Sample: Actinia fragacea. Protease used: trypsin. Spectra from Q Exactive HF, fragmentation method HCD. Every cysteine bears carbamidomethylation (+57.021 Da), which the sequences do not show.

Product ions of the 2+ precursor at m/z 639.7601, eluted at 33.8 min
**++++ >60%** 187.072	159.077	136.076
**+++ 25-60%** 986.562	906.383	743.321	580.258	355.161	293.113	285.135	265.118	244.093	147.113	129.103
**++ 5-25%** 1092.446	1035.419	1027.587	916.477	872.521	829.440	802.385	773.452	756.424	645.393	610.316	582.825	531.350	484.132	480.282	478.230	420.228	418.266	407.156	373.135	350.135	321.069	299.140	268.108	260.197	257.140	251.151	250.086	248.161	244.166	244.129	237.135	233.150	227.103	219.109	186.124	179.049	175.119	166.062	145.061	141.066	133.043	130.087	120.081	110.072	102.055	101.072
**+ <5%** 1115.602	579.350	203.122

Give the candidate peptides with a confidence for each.
* DAGQ[Deamidated]YYCCIK: 99%

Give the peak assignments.
y1-H2O 129.103
y1-NH3 130.087
imm C(cam) 133.043
imm Y 136.076
y1 147.113
a2 159.077
b2 187.072
b3 244.093
y2 260.197
internal-Q[Deamidated]Y-CO 265.118
internal-Q[Deamidated]Y 293.113
internal-CC 321.069
internal-GQ[Deamidated]Y 350.135
b4 373.135
y3 420.228
internal-YCC 484.132
y4 580.258
y5 743.321
y6 906.383
y7 1035.419
y8 1092.446

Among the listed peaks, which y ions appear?
y1, y2, y3, y4, y5, y6, y7 and y8.

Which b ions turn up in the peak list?
b2, b3 and b4.